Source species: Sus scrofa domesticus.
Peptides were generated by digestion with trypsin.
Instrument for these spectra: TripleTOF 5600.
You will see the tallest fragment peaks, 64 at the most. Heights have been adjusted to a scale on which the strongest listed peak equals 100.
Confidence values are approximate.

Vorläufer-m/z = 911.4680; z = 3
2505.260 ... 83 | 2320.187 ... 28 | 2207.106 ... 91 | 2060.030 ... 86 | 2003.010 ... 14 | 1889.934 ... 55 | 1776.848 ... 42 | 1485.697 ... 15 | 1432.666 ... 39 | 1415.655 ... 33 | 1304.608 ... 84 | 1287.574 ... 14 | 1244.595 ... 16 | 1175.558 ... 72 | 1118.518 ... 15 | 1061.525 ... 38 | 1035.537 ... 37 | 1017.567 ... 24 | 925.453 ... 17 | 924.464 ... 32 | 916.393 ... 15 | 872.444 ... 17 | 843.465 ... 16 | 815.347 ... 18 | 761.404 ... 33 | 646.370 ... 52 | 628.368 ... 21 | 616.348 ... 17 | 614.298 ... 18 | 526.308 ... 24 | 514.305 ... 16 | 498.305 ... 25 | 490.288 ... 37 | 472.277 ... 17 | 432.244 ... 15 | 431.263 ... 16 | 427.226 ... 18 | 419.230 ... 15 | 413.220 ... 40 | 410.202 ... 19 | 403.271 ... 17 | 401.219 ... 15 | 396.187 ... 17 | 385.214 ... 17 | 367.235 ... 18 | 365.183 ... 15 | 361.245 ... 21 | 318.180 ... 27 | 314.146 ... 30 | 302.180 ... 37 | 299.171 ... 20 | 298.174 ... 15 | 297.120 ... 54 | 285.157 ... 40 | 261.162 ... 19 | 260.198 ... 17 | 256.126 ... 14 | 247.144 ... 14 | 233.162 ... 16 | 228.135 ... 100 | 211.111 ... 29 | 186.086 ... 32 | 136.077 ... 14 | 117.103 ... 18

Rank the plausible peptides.
VQGQLFGILTTAAQEGGHYDGVETIK [secure]

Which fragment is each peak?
{"136.077": "imm(Y)", "186.086": "int QG", "211.111": "b2-17", "228.135": "b2", "260.198": "y2", "261.162": "int LF", "285.157": "b3", "299.171": "int GQL", "314.146": "int QGQ", "318.180": "int LFG", "361.245": "y3", "396.187": "b4-17", "413.220": "b4", "431.263": "int LFGI", "472.277": "y4-18", "490.288": "y4", "498.305": "a5", "526.308": "b5", "628.368": "y6-18", "646.370": "y6", "761.404": "y7", "843.465": "b8", "924.464": "y8", "1061.525": "y9", "1175.558": "y11", "1287.574": "y12-17", "1304.608": "y12", "1415.655": "y13-17", "1432.666": "y13", "1485.697": "y14-18", "1776.848": "y17", "1889.934": "y18", "2003.010": "y19", "2060.030": "y20", "2207.106": "y21", "2320.187": "y22", "2505.260": "y24"}

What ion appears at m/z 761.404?
Ion: y7. m/z: 761.404. Corresponds to the last 7 residues (DGVETIK), charge 1+.

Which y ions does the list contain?
y2, y3, y4, y6, y7, y8, y9, y11, y12, y13, y17, y18, y19, y20, y21, y22 and y24.

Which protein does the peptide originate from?
Mitochondria-eating protein (SPATA18, D5K8A2), residues 50 to 75 (shared; other genes: 3).

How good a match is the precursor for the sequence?
The error is +0.2 ppm relative to the theoretical m/z of 911.4678.